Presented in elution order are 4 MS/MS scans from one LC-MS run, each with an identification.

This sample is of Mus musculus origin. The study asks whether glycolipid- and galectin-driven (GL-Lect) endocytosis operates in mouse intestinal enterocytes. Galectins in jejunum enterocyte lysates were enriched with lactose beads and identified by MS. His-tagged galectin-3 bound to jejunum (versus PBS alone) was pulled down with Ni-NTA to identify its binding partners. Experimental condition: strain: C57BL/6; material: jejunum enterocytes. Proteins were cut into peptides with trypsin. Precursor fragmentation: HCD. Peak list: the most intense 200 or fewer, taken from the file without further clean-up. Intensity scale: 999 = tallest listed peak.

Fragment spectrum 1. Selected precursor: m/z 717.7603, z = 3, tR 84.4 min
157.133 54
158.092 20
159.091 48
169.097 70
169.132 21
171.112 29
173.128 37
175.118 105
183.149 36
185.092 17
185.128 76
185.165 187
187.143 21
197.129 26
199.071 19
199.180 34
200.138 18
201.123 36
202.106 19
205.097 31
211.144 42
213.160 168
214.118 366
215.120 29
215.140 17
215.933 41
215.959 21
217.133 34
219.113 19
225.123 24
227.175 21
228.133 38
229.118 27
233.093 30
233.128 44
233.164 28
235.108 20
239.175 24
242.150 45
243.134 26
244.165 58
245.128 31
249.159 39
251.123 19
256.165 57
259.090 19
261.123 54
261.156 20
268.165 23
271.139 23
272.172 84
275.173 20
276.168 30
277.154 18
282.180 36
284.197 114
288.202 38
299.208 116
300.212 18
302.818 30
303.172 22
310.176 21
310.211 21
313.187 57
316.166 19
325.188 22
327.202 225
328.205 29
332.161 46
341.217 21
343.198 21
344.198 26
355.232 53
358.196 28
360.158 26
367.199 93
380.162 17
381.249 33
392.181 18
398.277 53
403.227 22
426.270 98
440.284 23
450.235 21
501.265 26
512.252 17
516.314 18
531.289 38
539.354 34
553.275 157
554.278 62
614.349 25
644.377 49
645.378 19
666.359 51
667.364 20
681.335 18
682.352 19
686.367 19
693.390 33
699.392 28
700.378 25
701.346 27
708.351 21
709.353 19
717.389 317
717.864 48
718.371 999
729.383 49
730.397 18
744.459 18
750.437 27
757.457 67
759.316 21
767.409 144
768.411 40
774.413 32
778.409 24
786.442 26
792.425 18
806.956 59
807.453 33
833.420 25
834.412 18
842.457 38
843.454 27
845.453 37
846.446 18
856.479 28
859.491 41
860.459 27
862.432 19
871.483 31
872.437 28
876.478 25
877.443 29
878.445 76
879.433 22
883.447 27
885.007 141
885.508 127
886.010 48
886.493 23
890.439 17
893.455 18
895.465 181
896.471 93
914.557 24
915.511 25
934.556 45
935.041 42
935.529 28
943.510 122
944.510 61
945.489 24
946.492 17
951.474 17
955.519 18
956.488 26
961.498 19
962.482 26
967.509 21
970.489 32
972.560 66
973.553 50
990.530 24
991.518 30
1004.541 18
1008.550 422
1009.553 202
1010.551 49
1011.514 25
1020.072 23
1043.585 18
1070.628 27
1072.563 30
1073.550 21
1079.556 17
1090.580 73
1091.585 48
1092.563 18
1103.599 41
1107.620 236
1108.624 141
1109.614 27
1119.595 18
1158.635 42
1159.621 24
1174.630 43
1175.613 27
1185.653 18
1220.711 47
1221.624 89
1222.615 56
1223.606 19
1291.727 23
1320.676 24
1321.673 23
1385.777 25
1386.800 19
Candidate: LGLVGVNLSLDGVKSWLKPR
How sure: 90%
Mods: none
Elemental formula: C99H167N27O26
Ions assigned: {"158.092": "y1-NH3", "159.091": "Imm-W", "171.112": "b2", "175.118": "y1", "272.172": "y2", "284.197": "b3", "440.284": "b5", "539.354": "b6", "693.390": "y12^2", "806.956": "y14^2", "807.453": "y14^2 isotope", "856.479": "y15^2", "876.478": "y16-NH3^2", "885.007": "y16^2", "885.508": "y16^2 isotope", "886.010": "y16^2 2nd isotope", "914.557": "y7", "934.556": "y17^2", "1070.628": "y9", "1185.653": "y10", "1220.711": "b13-NH3", "1385.777": "y12"}
Probable second peptide in the scan: AAALVLQTIWGYK (2+, m/z 717.41): b3 214.118, y2 310.176, b4 327.202, y3 367.199, b5 426.270, y4 553.275, y5 666.359, y6 767.409, y7 895.465, y8 1008.550, y9 1107.620

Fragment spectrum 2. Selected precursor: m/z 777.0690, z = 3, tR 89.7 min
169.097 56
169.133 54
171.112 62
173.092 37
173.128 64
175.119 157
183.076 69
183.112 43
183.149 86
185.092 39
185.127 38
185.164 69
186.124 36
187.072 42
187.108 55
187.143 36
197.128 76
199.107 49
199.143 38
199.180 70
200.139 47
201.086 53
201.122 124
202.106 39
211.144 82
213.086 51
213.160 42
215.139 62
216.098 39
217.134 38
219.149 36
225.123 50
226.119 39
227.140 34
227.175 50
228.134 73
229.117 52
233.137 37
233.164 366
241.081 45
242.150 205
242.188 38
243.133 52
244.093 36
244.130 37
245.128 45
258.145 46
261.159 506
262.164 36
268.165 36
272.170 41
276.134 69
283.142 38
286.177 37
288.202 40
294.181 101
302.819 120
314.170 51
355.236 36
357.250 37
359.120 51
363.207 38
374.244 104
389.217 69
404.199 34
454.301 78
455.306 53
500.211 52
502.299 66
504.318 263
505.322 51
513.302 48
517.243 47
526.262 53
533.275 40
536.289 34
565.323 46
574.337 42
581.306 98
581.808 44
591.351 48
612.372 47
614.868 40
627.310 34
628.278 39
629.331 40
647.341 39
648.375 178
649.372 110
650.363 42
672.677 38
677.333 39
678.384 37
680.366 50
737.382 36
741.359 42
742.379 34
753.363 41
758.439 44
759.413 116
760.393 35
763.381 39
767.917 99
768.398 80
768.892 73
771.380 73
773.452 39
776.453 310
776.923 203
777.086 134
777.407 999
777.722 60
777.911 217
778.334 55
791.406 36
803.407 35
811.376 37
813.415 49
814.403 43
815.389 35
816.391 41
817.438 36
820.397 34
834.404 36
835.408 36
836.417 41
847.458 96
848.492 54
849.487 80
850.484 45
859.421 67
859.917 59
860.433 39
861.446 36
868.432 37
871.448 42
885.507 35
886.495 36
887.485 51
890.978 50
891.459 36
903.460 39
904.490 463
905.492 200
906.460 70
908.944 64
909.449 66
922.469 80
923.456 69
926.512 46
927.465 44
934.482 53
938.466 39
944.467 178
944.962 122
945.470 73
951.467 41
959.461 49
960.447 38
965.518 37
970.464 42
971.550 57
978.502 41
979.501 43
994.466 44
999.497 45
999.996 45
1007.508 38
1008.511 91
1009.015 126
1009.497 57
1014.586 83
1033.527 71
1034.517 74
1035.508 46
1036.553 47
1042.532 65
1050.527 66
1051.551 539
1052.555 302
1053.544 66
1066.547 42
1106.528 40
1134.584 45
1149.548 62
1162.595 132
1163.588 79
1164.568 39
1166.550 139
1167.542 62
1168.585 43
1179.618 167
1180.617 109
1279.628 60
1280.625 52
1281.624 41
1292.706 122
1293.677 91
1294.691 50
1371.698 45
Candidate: (+42.01)-SALKAVFQYIDENQDRYVK
How sure: 90%
Mods: acetylation on the N-terminus
Elemental formula: C105H161N27O33
Ions assigned: {"173.092": "a2", "183.076": "b2-H2O", "201.086": "b2", "286.177": "a3", "314.170": "b3", "513.302": "b5", "526.262": "y8^2", "612.372": "b6", "672.677": "y16^3", "680.366": "y5", "771.380": "precursor-NH3^3", "791.406": "y6-NH3", "816.391": "b14-H2O^2", "859.421": "y13^2", "859.917": "y13^2 isotope", "887.485": "b8", "908.944": "y14^2", "909.449": "y14^2 isotope", "922.469": "y7", "944.467": "y15^2", "944.962": "y15^2 isotope", "945.470": "y15^2 2nd isotope", "999.497": "y16-H2O^2", "999.996": "y16-H2O^2 isotope", "1008.511": "y16^2", "1009.015": "y16^2 isotope", "1033.527": "b9-NH3", "1166.550": "y9", "1279.628": "y10", "1280.625": "y10 isotope", "1281.624": "y10 2nd isotope"}

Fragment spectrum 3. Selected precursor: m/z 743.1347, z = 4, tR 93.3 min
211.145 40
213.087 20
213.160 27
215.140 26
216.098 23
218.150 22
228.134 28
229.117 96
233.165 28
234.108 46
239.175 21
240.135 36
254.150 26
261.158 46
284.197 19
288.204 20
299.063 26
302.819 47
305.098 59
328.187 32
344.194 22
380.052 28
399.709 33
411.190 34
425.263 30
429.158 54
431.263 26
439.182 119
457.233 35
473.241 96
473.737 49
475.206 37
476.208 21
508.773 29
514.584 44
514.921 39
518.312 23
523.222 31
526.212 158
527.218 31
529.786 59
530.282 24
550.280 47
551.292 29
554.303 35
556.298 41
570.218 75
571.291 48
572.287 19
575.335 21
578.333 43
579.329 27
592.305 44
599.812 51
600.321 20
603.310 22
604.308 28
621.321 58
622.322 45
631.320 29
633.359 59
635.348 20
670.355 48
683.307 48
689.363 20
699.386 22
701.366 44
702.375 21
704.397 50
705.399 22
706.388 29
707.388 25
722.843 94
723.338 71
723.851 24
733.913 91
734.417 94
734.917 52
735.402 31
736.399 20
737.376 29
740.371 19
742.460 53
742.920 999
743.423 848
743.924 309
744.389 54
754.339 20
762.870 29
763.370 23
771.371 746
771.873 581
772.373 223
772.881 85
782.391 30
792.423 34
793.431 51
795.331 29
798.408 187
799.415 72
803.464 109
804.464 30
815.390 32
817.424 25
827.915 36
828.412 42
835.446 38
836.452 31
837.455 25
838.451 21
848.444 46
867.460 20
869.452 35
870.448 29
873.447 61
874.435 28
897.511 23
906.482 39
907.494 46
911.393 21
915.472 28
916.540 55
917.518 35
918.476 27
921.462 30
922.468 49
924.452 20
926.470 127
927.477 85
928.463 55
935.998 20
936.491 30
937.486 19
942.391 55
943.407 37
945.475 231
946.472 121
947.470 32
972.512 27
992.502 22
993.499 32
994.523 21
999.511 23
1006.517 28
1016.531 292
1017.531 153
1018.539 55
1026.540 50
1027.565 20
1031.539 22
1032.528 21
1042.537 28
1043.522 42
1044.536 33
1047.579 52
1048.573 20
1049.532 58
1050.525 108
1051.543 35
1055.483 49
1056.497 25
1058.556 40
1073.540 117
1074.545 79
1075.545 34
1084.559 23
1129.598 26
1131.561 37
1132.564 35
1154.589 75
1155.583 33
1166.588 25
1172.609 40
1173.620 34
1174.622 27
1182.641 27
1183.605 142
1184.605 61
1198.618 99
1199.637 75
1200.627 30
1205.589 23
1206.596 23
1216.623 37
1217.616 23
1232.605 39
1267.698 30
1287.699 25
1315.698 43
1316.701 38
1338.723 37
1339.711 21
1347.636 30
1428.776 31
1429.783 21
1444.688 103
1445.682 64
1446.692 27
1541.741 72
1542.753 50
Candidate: LRDADVQFLASVLPPDTDPAFFEHLR
How sure: 99%
Mods: none
Elemental formula: C136H205N35O40
Ions assigned: {"211.145": "int LP", "213.087": "int PD", "213.160": "int VL", "228.134": "int VQ", "233.165": "int FL-CO", "261.158": "int FL", "288.204": "y2", "399.709": "b7^2", "411.190": "int PPDT", "425.263": "y3", "429.158": "int PDTD", "473.241": "b8^2", "508.773": "y8^2", "514.584": "y13^3", "514.921": "y13^3 isotope", "526.212": "int PPDTD", "527.218": "int PPDTD isotope", "529.786": "b9^2", "554.303": "y4", "556.298": "b10-H2O^2", "571.291": "b5", "599.812": "b11-H2O^2", "670.355": "b6", "701.366": "y5", "702.375": "y5 isotope", "706.388": "b13-NH3^2", "722.843": "y12^2", "723.338": "y12^2 isotope", "762.870": "y13-NH3^2", "763.370": "y13-NH3^2 isotope", "771.371": "y13^2", "771.873": "y13^2 isotope", "772.373": "y13^2 2nd isotope", "772.881": "y13^2 3rd isotope", "798.408": "b7", "799.415": "b7 isotope", "827.915": "y14^2", "828.412": "y14^2 isotope", "848.444": "y6", "869.452": "b16^2", "928.463": "b8-NH3", "945.475": "b8", "946.472": "b8 isotope", "947.470": "b8 2nd isotope", "999.511": "y8-NH3", "1016.531": "y8", "1017.531": "y8 isotope", "1018.539": "y8 2nd isotope", "1058.556": "b9", "1129.598": "b10", "1131.561": "y9", "1132.564": "y9 isotope", "1198.618": "b11-H2O", "1216.623": "b11", "1217.616": "b11 isotope", "1232.605": "y10", "1287.699": "a12", "1315.698": "b12", "1316.701": "b12 isotope", "1347.636": "y11", "1428.776": "b13", "1429.783": "b13 isotope", "1444.688": "y12", "1445.682": "y12 isotope", "1446.692": "y12 2nd isotope", "1541.741": "y13", "1542.753": "y13 isotope"}
Probable second peptide in the scan: TTSFQHLVQYLATIAGTSGTK (3+, m/z 742.06): y6 550.280, y7 621.321, y9 835.446, y10 906.482, b9 1042.537, y12 1182.641, b10 1205.589

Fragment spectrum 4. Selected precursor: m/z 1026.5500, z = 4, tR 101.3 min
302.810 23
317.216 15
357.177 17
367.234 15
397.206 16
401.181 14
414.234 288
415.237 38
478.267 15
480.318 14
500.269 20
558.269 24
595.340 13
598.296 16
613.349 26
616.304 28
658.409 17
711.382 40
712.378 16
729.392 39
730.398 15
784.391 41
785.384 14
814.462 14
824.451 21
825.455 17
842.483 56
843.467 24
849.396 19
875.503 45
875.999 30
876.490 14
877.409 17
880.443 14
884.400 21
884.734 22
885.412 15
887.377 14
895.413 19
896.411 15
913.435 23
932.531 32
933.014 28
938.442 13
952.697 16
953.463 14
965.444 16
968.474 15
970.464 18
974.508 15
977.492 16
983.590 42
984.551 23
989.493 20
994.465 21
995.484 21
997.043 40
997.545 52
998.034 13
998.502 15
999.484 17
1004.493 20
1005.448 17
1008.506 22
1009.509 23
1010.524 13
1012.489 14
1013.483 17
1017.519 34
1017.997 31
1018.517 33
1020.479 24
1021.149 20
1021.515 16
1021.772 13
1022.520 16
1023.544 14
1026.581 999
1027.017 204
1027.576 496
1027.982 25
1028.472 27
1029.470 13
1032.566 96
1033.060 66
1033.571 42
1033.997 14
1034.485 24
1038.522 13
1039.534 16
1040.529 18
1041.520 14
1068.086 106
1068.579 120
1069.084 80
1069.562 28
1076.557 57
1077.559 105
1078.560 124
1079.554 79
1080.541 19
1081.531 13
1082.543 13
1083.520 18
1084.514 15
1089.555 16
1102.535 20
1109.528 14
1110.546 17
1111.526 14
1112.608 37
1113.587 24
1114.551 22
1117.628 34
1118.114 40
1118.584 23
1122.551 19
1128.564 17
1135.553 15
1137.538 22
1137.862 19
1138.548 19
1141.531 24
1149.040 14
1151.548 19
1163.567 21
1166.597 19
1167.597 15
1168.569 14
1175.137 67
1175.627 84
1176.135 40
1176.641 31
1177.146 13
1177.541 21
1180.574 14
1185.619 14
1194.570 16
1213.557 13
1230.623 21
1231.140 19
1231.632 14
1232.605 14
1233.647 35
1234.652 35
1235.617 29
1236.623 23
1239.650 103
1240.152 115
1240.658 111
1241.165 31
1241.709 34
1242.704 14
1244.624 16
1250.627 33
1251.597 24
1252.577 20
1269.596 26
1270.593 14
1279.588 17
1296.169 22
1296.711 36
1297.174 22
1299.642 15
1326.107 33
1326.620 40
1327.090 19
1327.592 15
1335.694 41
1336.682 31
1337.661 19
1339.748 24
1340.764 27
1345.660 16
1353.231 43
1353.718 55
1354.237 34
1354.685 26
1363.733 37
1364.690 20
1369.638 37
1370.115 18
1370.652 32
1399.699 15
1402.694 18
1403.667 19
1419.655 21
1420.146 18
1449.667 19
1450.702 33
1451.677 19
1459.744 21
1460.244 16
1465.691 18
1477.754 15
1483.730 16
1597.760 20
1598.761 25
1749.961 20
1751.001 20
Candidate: SFQGPVLIGSAQGGVNIEDVAAENPEAIVKEPIDIVEGIK
How sure: 90%
Mods: none
Elemental formula: C182H296N46O61
Ions assigned: {"317.216": "y3", "357.177": "int NIE", "367.234": "int GPVL", "480.318": "int PVLIG", "598.296": "b6-H2O", "616.304": "b6", "658.409": "y6", "711.382": "b7-H2O", "729.392": "b7", "730.398": "b7 isotope", "824.451": "b8-H2O", "825.455": "b8-H2O isotope", "842.483": "b8", "875.503": "y16^2", "875.999": "y16^2 isotope", "932.531": "y17^2", "983.590": "y9", "997.043": "y18^2", "997.545": "y18^2 isotope", "1023.544": "y19-H2O^2", "1032.566": "y19^2", "1033.060": "y19^2 isotope", "1033.571": "y19^2 2nd isotope", "1040.529": "b11-NH3", "1068.086": "y20^2", "1068.579": "y20^2 isotope", "1069.084": "y20^2 2nd isotope", "1112.608": "y10", "1117.628": "y21^2", "1166.597": "y22-NH3^2", "1175.137": "y22^2", "1185.619": "b12", "1230.623": "y23-H2O^2", "1231.140": "y23-NH3^2", "1231.632": "y23-NH3^2 isotope", "1239.650": "y23^2", "1240.152": "y23^2 isotope", "1240.658": "y23^2 2nd isotope", "1241.165": "y23^2 3rd isotope", "1296.169": "y24^2", "1353.231": "y25^2", "1459.744": "y28^2", "1460.244": "y28^2 isotope"}